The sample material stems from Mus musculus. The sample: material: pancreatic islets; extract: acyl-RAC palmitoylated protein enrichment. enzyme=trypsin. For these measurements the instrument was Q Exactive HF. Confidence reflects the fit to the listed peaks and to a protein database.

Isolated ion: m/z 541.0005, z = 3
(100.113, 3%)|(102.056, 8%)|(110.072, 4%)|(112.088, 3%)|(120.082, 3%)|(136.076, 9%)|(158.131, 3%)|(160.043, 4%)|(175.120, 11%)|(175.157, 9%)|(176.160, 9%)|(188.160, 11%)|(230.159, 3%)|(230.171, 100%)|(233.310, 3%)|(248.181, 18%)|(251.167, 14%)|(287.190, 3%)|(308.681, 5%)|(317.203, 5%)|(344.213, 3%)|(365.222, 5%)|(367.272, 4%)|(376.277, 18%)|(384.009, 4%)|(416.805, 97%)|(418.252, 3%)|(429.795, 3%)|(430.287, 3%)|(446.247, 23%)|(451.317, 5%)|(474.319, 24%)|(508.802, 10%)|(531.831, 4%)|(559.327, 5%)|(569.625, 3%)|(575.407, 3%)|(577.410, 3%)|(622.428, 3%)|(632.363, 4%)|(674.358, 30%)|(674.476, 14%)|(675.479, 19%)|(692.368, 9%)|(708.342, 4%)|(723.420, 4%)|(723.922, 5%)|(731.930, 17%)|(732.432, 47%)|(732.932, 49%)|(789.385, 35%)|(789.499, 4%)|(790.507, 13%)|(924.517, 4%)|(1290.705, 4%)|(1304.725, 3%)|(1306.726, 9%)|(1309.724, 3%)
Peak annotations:
* 376.28 = y1 +K[+229.1629]
* 367.27 = y2²⁺ +K[+229.1629]
* 416.81 = y3²⁺ +V
* 474.32 = y4²⁺ +N[+0.9840]
* 531.83 = y5²⁺ +D
* 317.20 = b1 +[+229.1629]-S
* 446.25 = b2 +E
* 559.33 = b3 +I
* 674.36 = b4 +D
* 789.39 = b5 +N[+0.9840]
* 418.25 = a2
* 102.06 = imm(E)
* 230.17 = tag ion
Proposed peptide: [+229.1629]-SEIDN[+0.9840]VK[+229.1629]K[+229.1629]
Reliability: almost certain, 99%
Other contenders: none found
PTMs: a TMT 6/10/11-plex tag on the N-terminus, deamidation on N5, a TMT 6/10/11-plex tag on K7 and a TMT 6/10/11-plex tag on K8
Formula: C63[13C]12H128N13[15N]3O22
Explained intensity: 49%
Precursor neutral mass: 1619.980 Da